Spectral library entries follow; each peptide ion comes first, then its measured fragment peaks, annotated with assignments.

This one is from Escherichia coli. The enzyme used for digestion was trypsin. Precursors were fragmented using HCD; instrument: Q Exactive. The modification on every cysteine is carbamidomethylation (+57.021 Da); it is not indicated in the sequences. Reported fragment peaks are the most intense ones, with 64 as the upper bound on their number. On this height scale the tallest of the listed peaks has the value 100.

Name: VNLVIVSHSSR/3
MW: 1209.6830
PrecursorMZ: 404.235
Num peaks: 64
103.039 25
104.071 8
110.072 34 H immonium
112.087 7 R-NH3 immonium
115.087 15
120.081 22
127.087 8
129.102 32
130.087 10
131.070 10
133.086 15
136.076 31
141.102 7
143.082 9
143.118 18
147.113 17
152.107 92
157.134 9
158.092 13 y1-NH3
159.077 10
169.097 28
169.134 8
175.119 61 y1
183.113 14
185.165 83 int. LV-CO
186.123 9 a2
197.092 20 b2-NH3
199.181 14
200.139 44 int. NL-CO
213.160 51 int. LV
214.119 48 b2
225.098 13 int. SH
228.134 28 int. NL
232.140 6
240.134 10
243.625 16 y4(2+)
245.124 24 y2-NH3
246.181 7
251.151 8
262.152 9 y2
282.181 31
287.141 29 y5(2+)
289.126 7
310.175 9 b3-NH3
327.203 25 b3
336.675 24 y6(2+)
343.234 10
345.223 7
349.183 22 y3
381.250 21
386.207 15
387.198 12
393.217 28 y7(2+)
442.751 8 y8(2+)
458.309 7
468.293 22
476.245 10
486.241 22 y4
573.275 100 y5
583.324 13
621.375 7
672.342 80 y6
785.426 75 y7
884.495 21 y8
ID confidence: 0.99

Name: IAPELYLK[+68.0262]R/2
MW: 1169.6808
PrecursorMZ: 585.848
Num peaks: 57
104.783 2
113.661 2
120.663 2
129.103 4
134.539 2
141.102 3 int. AP-CO
147.113 3
152.107 27
153.479 2
155.866 2
157.134 28 a2
158.091 2 y1-NH3
169.097 3 int. AP
175.120 21 y1
185.129 12 b2
192.769 2
199.108 62 int. PE-CO
227.103 93 int. PE
236.244 2
262.139 9
329.181 2
332.361 2
340.186 22 int. PEL
342.600 2
343.935 2
347.574 2
354.213 6 y2-NH3
371.241 11 y2
424.091 2
460.414 2
467.295 3 y3-NH3
468.190 6
475.254 2
475.776 3
484.325 28 y3
493.788 51 y7(2+)
503.247 3 int. PELY
517.994 2
538.202 2
588.332 2
616.329 2
630.356 2 y4-NH3
647.388 72 y4
648.239 2
648.285 2
703.393 3
714.770 2
760.335 3
760.472 100 y5
843.274 2
871.493 4
889.515 61 y6
891.509 3
986.363 3
986.565 47 y7
1057.598 3 y8
1198.598 2
ID confidence: 0.99

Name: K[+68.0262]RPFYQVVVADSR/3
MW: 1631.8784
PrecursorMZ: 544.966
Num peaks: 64
100.064 4
101.071 17 Q immonium
102.055 5
110.072 56
120.081 17 F immonium
128.058 5
129.102 16
130.086 10
136.076 52 Y immonium
147.113 15
152.107 100
157.134 7
158.093 6 y1-NH3
165.056 6
169.097 6
169.134 6 a1
171.149 9 int. VV-CO
173.093 5
175.120 14 y1
182.081 12
183.149 6
185.056 6
199.144 6 int. VV
202.082 53
230.078 9
245.126 8 y2-NH3
258.144 8
262.151 75 y2
282.181 4
285.183 9
298.140 15
301.152 5
310.213 7
336.202 5 b2-NH3
347.192 5
353.228 6 b2
366.714 11
377.179 7 y3
378.204 11
380.711 9 b5(2+)
384.166 4
389.224 10
411.223 9
412.161 11
428.252 6
430.742 4
444.741 21 b6(2+)
448.215 20 y4
494.276 6 b7(2+)
521.224 7
547.284 46 y5
549.219 8
569.355 5 a4
597.353 28 b4
607.349 7
646.353 42 y6
732.422 9 a5
745.427 29 y7
760.417 24 b5
788.421 6
860.485 7 a6
888.474 32 b6
959.546 11 a7
987.540 13 b7
ID confidence: 0.99

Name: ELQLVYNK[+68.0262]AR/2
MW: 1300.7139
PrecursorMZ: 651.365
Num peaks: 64
101.071 43 Q immonium
102.056 2 a1
103.504 2
110.072 7
116.071 1
120.081 7
129.066 7
129.103 5
130.087 3
131.071 2
133.086 21
136.076 7 Y immonium
147.113 2
152.107 36
158.092 2 y1-NH3
169.134 2
175.119 23 y1
177.112 7
196.145 3
197.129 24
209.139 2
214.156 7 int. LQ-CO
215.139 32 a2
224.139 4
225.123 20 b2-H2O
229.118 2
240.134 2
242.150 19 int. LQ
243.134 7 b2
246.157 5 y2
260.161 2
266.114 2
288.204 6
296.197 2
325.186 2
341.220 2 int. QLV
353.182 63 b3-H2O
371.192 25 b3
382.209 2 int. NK[+68.0262]A
407.232 2
421.246 2
425.252 2 y3-NH3
438.273 2
442.277 6 y3
466.268 11 y7(2+)
474.232 2 int. YNK[+68.0262]
484.277 6 b4
516.313 2
521.297 11
539.294 2 y4-NH3
550.339 2
556.320 19 y4
657.332 2
679.815 2
702.356 3 y5-NH3
719.384 100 y5
787.428 6
818.453 71 y6
877.439 1
914.500 2
931.534 48 y7
1042.558 3
1059.602 16 y8
1060.585 5
ID confidence: 0.99

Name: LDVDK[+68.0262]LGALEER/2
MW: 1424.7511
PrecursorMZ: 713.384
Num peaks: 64
104.053 3
110.072 6
120.081 9
129.102 7
130.086 5
136.076 5
147.113 7
152.094 2
152.107 100
157.134 3 int. AL-CO
159.092 3
169.134 9
173.129 3
175.119 16 y1
183.113 4
185.128 2 int. AL
187.108 4 int. DV-CO
201.123 13 a2
215.102 5 int. DV
215.139 3
217.137 5
218.150 3
225.123 3
229.118 25 b2
240.134 7
242.150 3 int. LGA
268.129 8
269.129 3
282.218 5 int. K[+68.0262]L-CO
304.162 19 y2
310.213 3 int. K[+68.0262]L
312.155 15 int. DK[+68.0262]
328.187 4 b3
333.178 3
347.183 3
367.197 3
411.222 11 int. VDK[+68.0262]
425.242 7 int. DK[+68.0262]L
433.203 8 y3
443.213 3 b4
520.217 2
524.313 2
526.250 6 int. DVDK[+68.0262]
540.266 4
546.289 9 y4
564.354 4
604.326 3
617.326 9 y5
636.297 3
639.329 4 b5
657.320 3 y6-NH3
674.347 80 y6
703.396 3
787.432 48 y7
789.428 4
843.427 3
844.425 3
983.551 19 y8
1058.568 3
1098.577 24 y9
1197.654 5 y10
1198.639 4
1312.685 5 y11
1313.657 4
ID confidence: 0.99